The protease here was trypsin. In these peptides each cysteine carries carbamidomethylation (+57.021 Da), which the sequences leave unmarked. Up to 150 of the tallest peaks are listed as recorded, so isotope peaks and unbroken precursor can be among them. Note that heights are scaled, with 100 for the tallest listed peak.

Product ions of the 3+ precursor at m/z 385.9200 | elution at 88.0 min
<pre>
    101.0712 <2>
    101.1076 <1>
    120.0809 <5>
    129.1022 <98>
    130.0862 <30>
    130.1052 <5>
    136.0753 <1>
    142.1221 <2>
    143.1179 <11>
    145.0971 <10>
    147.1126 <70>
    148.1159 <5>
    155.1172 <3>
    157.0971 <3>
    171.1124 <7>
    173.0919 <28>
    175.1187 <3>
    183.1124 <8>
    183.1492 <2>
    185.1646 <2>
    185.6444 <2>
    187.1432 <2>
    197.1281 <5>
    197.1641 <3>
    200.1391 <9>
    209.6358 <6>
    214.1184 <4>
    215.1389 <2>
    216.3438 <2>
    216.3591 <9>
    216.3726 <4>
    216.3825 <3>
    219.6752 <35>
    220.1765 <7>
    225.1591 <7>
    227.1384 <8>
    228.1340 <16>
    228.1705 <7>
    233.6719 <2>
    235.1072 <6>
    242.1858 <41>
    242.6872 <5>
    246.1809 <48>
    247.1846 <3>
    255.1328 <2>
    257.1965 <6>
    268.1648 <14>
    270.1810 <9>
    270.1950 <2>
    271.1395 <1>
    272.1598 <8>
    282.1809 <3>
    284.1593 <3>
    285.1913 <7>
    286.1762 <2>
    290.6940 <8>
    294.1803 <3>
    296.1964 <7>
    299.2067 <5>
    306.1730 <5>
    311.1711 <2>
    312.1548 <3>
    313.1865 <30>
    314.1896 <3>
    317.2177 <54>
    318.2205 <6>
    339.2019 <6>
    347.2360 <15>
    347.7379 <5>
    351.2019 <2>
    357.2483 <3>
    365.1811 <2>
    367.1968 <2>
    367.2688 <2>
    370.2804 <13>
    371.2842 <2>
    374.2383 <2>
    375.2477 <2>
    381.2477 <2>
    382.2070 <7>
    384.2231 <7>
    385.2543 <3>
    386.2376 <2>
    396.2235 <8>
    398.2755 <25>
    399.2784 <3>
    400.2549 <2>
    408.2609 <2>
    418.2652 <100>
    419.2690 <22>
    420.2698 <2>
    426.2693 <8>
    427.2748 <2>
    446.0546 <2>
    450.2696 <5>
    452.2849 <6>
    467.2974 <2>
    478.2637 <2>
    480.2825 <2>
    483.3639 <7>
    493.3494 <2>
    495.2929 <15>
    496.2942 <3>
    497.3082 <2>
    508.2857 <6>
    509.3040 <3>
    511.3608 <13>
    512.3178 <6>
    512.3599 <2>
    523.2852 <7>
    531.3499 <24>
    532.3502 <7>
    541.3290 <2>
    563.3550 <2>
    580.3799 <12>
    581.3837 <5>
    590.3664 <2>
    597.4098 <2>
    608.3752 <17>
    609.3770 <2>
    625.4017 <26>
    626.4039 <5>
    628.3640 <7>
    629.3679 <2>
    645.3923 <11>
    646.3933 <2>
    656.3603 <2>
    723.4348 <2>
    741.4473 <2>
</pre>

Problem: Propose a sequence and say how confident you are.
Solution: LKGVLNITAVK [0.99]

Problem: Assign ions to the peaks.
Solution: 147.1126 (y1) | 246.1809 (y2) | 317.2177 (y3) | 418.2652 (y4) | 209.6358 (y4++) | 531.3499 (y5) | 645.3923 (y6) | 242.1858 (b2) | 299.2067 (b3) | 398.2755 (b4) | 511.3608 (b5) | 625.4017 (b6) | 129.1022 (y1-H2O) | 130.0862 (y1-NH3) | 228.1705 (y2-H2O) | 400.2549 (y4-H2O) | 628.3640 (y6-NH3) | 741.4473 (y7-NH3) | 225.1591 (b2-NH3) | 282.1809 (b3-NH3) | 381.2477 (b4-NH3) | 493.3494 (b5-H2O) | 608.3752 (b6-NH3) | 370.2804 (a4) | 483.3639 (a5) | 597.4098 (a6) | 143.1179 (int(AV-CO)) | 145.0971 (int(TA-CO)) | 157.0971 (int(GV)) | 171.1124 (int(AV)) | 173.0919 (int(TA)) | 187.1432 (int(IT-CO)) | 197.1281 (int(IT-H2O)) | 200.1391 (int(LN-CO)) | 215.1389 (int(IT)) | 228.1340 (int(LN)) | 268.1648 (int(ITA-H2O)) | 270.1810 (int(GVL)) | 272.1598 (int(TAV)) | 285.1913 (int(KGV)) | 286.1762 (int(ITA)) | 384.2231 (int(GVLN)) | 101.1076 (immonium K) | 130.1052 (y1-H2O iso1) | 148.1159 (y1 iso1) | 247.1846 (y2 iso1) | 318.2205 (y3 iso1) | 371.2842 (a4 iso1) | 399.2784 (b4 iso1) | 419.2690 (y4 iso1) | 420.2698 (y4 iso2) | 512.3599 (b5 iso1) | 532.3502 (y5 iso1) | 609.3770 (b6-NH3 iso1) | 626.4039 (b6 iso1) | 629.3679 (y6-NH3 iso1) | 646.3933 (y6 iso1)

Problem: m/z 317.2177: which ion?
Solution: The peak at m/z 317.2177 is assigned to y3, which represents the last 3 residues (AVK), charge 1+.

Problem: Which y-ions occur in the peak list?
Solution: y1, y2, y3, y4, y5 and y6.